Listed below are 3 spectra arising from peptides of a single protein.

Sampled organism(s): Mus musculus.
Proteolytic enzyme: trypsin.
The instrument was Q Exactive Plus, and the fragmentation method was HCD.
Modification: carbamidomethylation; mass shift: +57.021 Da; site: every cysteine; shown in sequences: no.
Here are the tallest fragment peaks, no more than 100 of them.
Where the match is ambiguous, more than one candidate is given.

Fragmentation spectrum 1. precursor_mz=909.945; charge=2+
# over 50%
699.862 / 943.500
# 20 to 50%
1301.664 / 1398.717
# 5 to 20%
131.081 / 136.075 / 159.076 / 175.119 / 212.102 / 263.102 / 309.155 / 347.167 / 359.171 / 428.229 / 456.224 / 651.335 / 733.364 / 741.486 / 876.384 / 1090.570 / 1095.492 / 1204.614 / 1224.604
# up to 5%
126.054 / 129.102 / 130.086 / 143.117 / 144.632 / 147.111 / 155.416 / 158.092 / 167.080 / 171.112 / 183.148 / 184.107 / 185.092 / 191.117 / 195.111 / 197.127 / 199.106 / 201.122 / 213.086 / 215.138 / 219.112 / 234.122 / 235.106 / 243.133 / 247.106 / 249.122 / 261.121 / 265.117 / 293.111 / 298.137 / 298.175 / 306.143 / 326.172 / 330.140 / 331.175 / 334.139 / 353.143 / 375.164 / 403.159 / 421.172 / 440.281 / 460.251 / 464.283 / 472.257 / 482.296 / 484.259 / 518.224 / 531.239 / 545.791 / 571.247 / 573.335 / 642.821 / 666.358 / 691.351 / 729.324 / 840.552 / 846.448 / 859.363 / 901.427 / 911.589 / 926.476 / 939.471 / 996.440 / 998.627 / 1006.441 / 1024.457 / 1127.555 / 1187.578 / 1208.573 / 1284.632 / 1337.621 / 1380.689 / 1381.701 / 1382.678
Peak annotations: y1 at 175.119; y3 at 347.167; y4 at 460.251; y5 at 573.335; y6 at 733.364; y7 at 846.448; y8 at 943.500; y8 2+ at 472.257; y9 at 1090.570; y9 2+ at 545.791; y10 at 1204.614; y11 at 1301.664; y11 2+ at 651.335; y12 at 1398.717; y12 2+ at 699.862; b2 at 159.076; b3 at 306.143; b4 at 421.172; b5 at 518.224; b7 at 729.324; b8 at 876.384; y1-NH3 at 158.092; y3-NH3 at 330.140; y8-NH3 at 926.476; y10-NH3 at 1187.578; y11-NH3 at 1284.632; y11-NH3 2+ at 642.821; y12-NH3 at 1381.701; y12-NH3 2+ at 691.351; b4-H2O at 403.159; b8-NH3 at 859.363; a2 at 131.081; prec-NH3 2+ at 901.427; int. LG-CO at 143.117; int. LG at 171.112; int. PN-CO at 184.107; int. DP-CO at 185.092; int. AF-CO at 191.117; int. PP at 195.111; int. PN at 212.102; int. DP at 213.086; int. AF at 219.112; int. FD-CO at 235.106; int. FD at 263.102; int. PPN at 309.155; int. AFD at 334.139; int. PNF at 359.171; int. PPNF at 456.224; int. PICL at 484.259; int. PPNFPI at 666.358
Best candidate: SAFDPPNFPICLLGN(+0.98)R
Confidence: highly likely

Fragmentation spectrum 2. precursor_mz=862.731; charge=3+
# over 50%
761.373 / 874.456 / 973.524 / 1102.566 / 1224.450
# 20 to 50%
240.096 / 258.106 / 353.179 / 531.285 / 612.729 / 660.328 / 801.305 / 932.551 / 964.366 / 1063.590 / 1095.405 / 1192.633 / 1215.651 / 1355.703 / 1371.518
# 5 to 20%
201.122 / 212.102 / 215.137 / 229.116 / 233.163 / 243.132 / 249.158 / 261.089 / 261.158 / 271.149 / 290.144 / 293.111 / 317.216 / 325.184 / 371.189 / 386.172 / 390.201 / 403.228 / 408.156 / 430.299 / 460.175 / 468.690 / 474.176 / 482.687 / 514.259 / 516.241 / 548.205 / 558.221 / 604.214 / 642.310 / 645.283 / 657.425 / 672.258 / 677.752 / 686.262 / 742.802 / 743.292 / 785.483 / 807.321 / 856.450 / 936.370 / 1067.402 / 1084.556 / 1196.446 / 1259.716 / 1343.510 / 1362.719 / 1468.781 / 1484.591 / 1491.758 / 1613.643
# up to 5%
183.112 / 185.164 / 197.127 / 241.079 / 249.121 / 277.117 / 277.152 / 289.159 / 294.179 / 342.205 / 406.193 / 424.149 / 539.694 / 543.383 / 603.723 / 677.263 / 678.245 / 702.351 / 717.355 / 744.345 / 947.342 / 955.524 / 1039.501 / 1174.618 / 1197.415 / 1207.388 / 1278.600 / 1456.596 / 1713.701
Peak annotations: y2 at 290.144; y3 at 403.228; y4 at 531.285; y5 at 660.328; y6 at 761.373; y7 at 874.456; y8 at 973.524; y9 at 1102.566; y10 at 1215.651; y11 at 1362.719; y12 at 1491.758; b2 at 271.149; b3 at 386.172; b5 at 558.221; b7 at 801.305; b8 at 964.366; b8 2+ at 482.687; b9 at 1095.405; b9 2+ at 548.205; b10 at 1224.450; b10 2+ at 612.729; b11 at 1371.518; b11 2+ at 686.262; b12 at 1484.591; b12 2+ at 742.802; b13 at 1613.643; b13 2+ at 807.321; y4-NH3 at 514.259; y5-H2O at 642.310; y6-NH3 at 744.345; y7-H2O at 856.450; y9-H2O at 1084.556; b8-NH3 at 947.342; b8-NH3 2+ at 474.176; b9-NH3 2+ at 539.694; b10-H2O 2+ at 603.723; b10-NH3 2+ at 604.214; b11-H2O 2+ at 677.263; b11-NH3 2+ at 677.752; a8 at 936.370; a12 at 1456.596; int. LT-H2O at 197.127; int. EV-CO at 201.122; int. LT at 215.137; int. EV at 229.116; int. FL-CO at 233.163; int. EQ-H2O at 240.096; int. LE at 243.132; int. EF-CO at 249.121; int. EQ at 258.106; int. ME at 261.089; int. FL at 261.158; int. EF at 277.117; int. EQL-H2O at 353.179; int. EQL at 371.189; int. EFL at 390.201; int. MEF at 408.156; int. YME at 424.149
Best candidate: NRN(+0.98)GDENYMEFLEVLTEQLDR
Confidence: highly likely

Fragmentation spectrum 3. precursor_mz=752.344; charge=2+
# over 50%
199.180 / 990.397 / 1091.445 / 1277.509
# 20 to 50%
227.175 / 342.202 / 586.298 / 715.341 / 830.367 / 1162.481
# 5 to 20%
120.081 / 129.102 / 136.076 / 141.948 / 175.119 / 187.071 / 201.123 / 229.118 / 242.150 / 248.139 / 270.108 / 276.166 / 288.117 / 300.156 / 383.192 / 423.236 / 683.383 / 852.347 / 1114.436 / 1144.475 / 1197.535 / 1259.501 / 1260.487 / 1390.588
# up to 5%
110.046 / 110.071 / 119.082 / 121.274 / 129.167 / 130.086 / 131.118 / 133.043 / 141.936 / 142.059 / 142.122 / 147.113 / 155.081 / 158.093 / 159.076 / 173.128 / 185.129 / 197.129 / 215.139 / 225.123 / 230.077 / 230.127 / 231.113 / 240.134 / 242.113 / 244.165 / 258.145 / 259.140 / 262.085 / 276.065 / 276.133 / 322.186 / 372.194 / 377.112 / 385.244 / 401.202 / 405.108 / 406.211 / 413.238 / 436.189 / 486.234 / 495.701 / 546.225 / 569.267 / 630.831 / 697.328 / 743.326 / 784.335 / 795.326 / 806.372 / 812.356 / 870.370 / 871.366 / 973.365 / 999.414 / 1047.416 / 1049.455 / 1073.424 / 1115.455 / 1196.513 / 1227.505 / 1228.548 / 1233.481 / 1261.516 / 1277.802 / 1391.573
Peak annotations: y1 at 175.119; y2 at 276.166; y3 at 423.236; y4 at 586.298; y5 at 715.341; y6 at 830.367; y7 at 990.397; y7 2+ at 495.701; y8 at 1091.445; y8 2+ at 546.225; y9 at 1162.481; y10 at 1277.509; y11 at 1390.588; b2 at 227.175; b3 at 342.202; b4 at 413.238; y1-NH3 at 158.093; y2-NH3 at 259.140; y3-NH3 at 406.211; y4-NH3 at 569.267; y5-H2O at 697.328; y6-H2O at 812.356; y7-NH3 at 973.365; y9-H2O at 1144.475; y10-H2O at 1259.501; y10-NH3 at 1260.487; a2 at 199.180; a4 at 385.244; int. N(+0.98)A-CO at 159.076; int. N(+0.98)A at 187.071; int. LN(+0.98)-CO at 201.123; int. LN(+0.98) at 229.118; int. TC at 262.085; int. N(+0.98)AT-H2O at 270.108; int. CD at 276.065; int. N(+0.98)AT at 288.117; int. LN(+0.98)A at 300.156; int. TCD at 377.112; int. LN(+0.98)AT at 401.202; int. CDE at 405.108; imm F at 120.081; imm C(cam) at 133.043; imm Y at 136.076
Best candidate: LLN(+0.98)ATCDEYFTR
Confidence: almost certain

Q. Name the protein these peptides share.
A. Solute carrier family 12 member 5 (Slc12a5, Q91V14).

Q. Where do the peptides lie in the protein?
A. SAFDPPNFPICLLGNR (300-315), LLNATCDEYFTR (349-360), NRNGDENYMEFLEVLTEQLDR (1102-1122).

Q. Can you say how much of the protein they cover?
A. 4% of the sequence (49 out of 1138 residues).